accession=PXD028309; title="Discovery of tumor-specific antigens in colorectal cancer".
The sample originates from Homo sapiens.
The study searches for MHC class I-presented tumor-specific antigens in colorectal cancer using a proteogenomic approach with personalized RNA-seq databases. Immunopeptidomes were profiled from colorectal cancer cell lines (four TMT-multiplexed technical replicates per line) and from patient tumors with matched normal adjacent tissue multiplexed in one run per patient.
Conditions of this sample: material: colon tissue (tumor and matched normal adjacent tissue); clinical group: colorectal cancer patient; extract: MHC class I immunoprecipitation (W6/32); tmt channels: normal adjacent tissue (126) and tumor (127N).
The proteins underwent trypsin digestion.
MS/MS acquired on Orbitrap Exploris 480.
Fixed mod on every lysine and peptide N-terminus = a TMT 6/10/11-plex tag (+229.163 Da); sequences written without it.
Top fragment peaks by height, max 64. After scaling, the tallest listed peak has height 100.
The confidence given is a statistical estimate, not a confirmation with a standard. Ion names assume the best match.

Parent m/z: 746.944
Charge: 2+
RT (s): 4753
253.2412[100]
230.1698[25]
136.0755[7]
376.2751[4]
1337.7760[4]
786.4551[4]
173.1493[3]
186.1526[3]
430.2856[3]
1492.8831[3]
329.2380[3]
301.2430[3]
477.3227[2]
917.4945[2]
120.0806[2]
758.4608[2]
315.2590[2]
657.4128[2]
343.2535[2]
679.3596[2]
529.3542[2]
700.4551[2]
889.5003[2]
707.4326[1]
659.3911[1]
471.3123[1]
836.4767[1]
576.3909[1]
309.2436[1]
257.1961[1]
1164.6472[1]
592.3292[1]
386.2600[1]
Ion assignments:
376.2751 → y(1)
343.2535 → b(1)
471.3123 → b(2)
659.3911 → b(4)
758.4608 → b(5)
889.5003 → b(6)
315.2590 → a(1)
1492.8831 → parent
230.1698 → whole tag
Possible peptides: {"IQSTVMLDK": "highly likely, 90%"}
PTMs: only the fixed ones | Elemental formula: C60[13C]8H119N13[15N]2O19S | Explained intensity: 22% | Bonds covered: 6 of 8 | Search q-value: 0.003 | From protein: Signal transducer and activator of transcription 1-alpha/beta (STAT1, P42224) | Residues: 130-138 | Protein's organism: Homo sapiens | Precursor neutral mass: 1491.873 Da | Specificity: one end was not made by the enzyme | Residues the ladder does not order: S3-T4, L7-D8